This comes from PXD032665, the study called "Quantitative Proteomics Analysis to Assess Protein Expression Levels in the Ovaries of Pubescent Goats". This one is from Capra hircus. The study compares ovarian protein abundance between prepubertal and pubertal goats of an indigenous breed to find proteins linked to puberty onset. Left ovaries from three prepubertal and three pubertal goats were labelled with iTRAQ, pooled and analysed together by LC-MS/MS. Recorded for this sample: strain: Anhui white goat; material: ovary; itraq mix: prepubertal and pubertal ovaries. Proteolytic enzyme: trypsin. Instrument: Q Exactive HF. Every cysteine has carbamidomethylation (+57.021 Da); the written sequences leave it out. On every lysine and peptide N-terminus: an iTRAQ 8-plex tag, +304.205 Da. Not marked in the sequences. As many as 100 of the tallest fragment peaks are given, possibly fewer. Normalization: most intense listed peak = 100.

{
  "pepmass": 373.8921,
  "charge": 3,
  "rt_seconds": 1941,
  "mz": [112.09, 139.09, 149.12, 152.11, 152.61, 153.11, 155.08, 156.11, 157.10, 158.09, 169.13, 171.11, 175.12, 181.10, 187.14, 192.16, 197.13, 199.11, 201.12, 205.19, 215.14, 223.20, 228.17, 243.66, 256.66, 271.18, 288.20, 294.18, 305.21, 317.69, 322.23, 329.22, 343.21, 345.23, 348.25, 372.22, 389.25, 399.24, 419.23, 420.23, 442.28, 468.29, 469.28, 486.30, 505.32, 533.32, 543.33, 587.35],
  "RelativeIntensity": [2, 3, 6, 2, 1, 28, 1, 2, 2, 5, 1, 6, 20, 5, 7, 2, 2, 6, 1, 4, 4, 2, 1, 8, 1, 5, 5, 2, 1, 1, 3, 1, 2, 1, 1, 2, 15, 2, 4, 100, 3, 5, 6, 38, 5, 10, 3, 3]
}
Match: DITPTLR
Estimated confidence: high
Alternatives: none in contention
Mods: only the fixed ones
Elemental formula: C42[13C]7H86N13[15N]O15
Monoisotopic mass: 1118.6602 Da
Error: -5.1 ppm
Matched intensity: 43%
Bond coverage: 5 of 6
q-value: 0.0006
Annotation: 175.12 (y1 +R) | 288.20 (y2 +L) | 389.25 (y3 +T) | 486.30 (y4 +P) | 243.66 (y4++) | 587.35 (y5 +T) | 294.18 (y5++) | 158.09 (y1-NH3) | 271.18 (y2-NH3) | 372.22 (y3-NH3) | 468.29 (y4-H2O) | 469.28 (y4-NH3) | 171.11 (int. TP-CO) | 181.10 (int. TP-H2O) | 187.14 (int. IT-CO) | 197.13 (int. IT-H2O) | 199.11 (int. TP) | 215.14 (int. IT) | 112.09 (imm R-NH3)